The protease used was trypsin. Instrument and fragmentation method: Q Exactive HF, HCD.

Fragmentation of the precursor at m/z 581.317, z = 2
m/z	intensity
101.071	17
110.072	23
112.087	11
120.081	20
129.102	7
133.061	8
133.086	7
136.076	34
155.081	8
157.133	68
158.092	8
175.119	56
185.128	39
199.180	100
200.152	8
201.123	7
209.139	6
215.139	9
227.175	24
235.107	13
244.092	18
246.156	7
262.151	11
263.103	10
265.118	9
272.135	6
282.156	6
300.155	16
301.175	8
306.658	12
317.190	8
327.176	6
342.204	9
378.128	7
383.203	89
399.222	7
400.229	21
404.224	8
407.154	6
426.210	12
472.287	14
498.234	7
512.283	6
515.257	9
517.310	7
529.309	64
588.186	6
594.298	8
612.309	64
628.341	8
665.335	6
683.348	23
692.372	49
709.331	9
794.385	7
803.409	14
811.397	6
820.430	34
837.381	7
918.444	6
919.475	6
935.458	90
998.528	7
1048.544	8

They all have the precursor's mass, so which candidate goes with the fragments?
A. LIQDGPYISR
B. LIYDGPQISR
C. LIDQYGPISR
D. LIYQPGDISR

Choice C, LIDQYGPISR. Compare the matched b and y ions: 6 for A, 5 for B, 10 for C and 5 for D.

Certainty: secure
Fragment assignments: 175.119 -> y1 +R, 262.151 -> y2 +S, 472.287 -> y4 +PI, 529.309 -> y5 +G, 692.372 -> y6 +Y, 820.430 -> y7 +Q, 935.458 -> y8 +D, 1048.544 -> y9 +I, 227.175 -> b2 +LI, 342.204 -> b3 +D, 158.092 -> y1-NH3, 512.283 -> y5-NH3, 803.409 -> y7-NH3, 199.180 -> a2, 155.081 -> int(GP), 201.123 -> int(IS), 244.092 -> int(DQ), 407.154 -> int(DQY), 101.071 -> imm Q, 112.087 -> imm R-NH3, 136.076 -> imm Y